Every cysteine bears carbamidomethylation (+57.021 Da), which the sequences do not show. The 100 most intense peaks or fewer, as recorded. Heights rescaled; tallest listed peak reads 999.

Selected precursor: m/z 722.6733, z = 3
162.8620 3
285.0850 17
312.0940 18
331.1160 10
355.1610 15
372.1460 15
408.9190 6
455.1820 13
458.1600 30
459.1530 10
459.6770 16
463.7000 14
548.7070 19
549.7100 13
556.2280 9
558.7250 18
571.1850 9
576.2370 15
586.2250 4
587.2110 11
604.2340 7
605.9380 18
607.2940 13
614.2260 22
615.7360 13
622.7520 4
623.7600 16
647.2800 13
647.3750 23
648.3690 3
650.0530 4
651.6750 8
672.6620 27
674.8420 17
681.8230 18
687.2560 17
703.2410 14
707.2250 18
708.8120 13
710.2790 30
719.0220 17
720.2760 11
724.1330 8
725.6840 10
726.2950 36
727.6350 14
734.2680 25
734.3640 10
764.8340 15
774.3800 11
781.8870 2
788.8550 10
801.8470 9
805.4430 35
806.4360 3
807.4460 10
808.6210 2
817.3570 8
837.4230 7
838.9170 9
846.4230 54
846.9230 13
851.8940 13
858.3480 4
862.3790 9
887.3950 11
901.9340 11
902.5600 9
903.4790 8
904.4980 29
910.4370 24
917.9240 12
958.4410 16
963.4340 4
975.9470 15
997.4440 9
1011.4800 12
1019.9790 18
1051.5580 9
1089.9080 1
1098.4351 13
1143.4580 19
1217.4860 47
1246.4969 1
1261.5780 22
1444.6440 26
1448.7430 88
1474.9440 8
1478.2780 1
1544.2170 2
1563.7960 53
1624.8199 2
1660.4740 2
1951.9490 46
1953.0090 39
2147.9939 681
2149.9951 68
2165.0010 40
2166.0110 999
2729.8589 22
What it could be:
* QSMQENPHYFVASNISVSK (prob. 0.90)
Modified residues: none | Formula: C94H144N26O31S | Precursor error: -10.6 ppm | Matched intensity: 42% | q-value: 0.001 | From protein: Acetyltransferase component of pyruvate dehydrogenase complex (PDIGIT_LOCUS283, A0A9W4U2Q0) | Termini: one end was not made by the enzyme | Stretches of unproven order: Q1-M3, P7-Y9, A12-S13, I15-K19
Identified fragments: 458.1600 [b4-NH3], 586.2250 [b5-H2O], 587.2110 [b5-NH3], 604.2340 [b5], 622.7520 [b10-H2O++], 647.3750 [y6], 781.8870 [y14++], 805.4430 [y8], 817.3570 [b14++], 837.4230 [y15-H2O++], 846.4230 [y15++], 846.9230 [y15++ isotope], 901.9340 [y16-NH3++], 904.4980 [y9], 910.4370 [y16++], 958.4410 [b17-NH3++], 1051.5580 [y10], 1098.4351 [b9-NH3], 1448.7430 [y13], 2166.0110 [prec]

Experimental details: The sample is from Periconia digitata. The proteins had been digested by trypsin. MS/MS acquired on timsTOF Pro.